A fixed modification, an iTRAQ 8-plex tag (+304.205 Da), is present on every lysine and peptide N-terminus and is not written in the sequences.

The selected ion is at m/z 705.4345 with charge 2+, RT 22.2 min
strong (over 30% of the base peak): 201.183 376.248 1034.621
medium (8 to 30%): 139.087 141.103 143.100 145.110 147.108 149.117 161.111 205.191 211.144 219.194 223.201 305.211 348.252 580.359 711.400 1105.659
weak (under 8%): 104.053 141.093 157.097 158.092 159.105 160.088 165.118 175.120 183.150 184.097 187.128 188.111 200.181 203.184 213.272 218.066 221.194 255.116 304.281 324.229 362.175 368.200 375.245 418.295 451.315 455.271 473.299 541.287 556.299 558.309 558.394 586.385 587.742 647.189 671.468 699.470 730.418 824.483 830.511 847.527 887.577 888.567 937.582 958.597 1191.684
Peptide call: APLIMKE
Match probability: 0.99
PTMs: only the fixed ones; Elemental formula: C50[13C]14H112N14[15N]2O16S; Intensity explained: 40%; Bond coverage: 5 of 6; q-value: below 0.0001; Protein match: protein deglycase (A0A3Q1EZF6); Position in protein: 183-189; Organism: Acanthochromis polyacanthus; Measured neutral mass: 1408.854 Da; Order taken from the database: K6-E7
What each peak is:
| m/z | ion |
|---|---|
| 376.248 | b1 |
| 1034.621 | y6 |
| 305.211 | tag ion |
| 711.400 | y3 |
| 580.359 | y2 |
| 348.252 | a1 |
| 586.385 | b3 |
| 699.470 | b4 |
| 824.483 | y4 |
| 324.229 | internal-PLI |
| 830.511 | b5 |
| 104.053 | immonium M |
| 455.271 | internal-PLIM |
| 473.299 | b2 |
| 558.394 | a3 |

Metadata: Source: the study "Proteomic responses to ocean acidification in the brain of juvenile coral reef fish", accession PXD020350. The specimen is from Acanthochromis polyacanthus. Experimental condition: material: whole brain; time: juvenile, 5 weeks old; extract: protein, tryptic peptides, SCX fractionated; mixed channels: control and elevated CO2 (short-term, long-term, inter-generational) for sensitive and tolerant parental phenotypes. Digestion protease: trypsin. What were the spectra measured on? Q Exactive HF.